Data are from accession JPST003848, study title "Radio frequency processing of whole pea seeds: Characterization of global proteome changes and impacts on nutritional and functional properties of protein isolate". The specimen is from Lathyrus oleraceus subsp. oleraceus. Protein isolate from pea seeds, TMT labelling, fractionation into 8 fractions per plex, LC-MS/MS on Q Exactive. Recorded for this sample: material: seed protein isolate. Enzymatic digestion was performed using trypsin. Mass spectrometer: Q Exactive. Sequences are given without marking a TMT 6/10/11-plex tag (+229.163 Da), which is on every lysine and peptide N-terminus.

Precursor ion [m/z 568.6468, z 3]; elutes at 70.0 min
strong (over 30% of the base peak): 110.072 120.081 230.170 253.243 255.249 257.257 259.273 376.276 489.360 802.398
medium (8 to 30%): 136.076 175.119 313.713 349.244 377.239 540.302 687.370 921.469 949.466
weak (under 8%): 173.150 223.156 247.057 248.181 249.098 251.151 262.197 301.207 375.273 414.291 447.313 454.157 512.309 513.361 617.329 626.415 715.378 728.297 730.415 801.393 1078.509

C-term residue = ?
Residue: lysine (K).

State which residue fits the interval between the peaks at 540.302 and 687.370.
The observed gap, 147.068, agrees with the residue mass of phenylalanine (F), 147.068.

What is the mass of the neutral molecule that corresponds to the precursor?
1702.919 Da, calculated as (m/z − 1.00728) × 3.

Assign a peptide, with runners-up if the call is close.
FYFDFEHLK [firm, 99%]

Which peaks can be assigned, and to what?
mz,ion
110.072,imm(H)
120.081,imm(F)
136.076,imm(Y)
223.156,int(HL-CO)
230.170,cleaved tag
251.151,int(HL)
313.713,y_3++
349.244,a_1
376.276,y_1
377.239,b_1
489.360,y_2
512.309,a_2
540.302,b_2
626.415,y_3
687.370,b_3
802.398,b_4
921.469,a_5
949.466,b_5
1078.509,b_6

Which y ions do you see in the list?
y1, y2 and y3.

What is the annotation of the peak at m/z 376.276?
At m/z 376.276 the ion is y_1, which denotes the last residue (K), charge 1+.

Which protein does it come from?
O-fucosyltransferase family protein (KIW84_021964, A0A9D5B4P4, Pisum sativum), residues 307 to 315.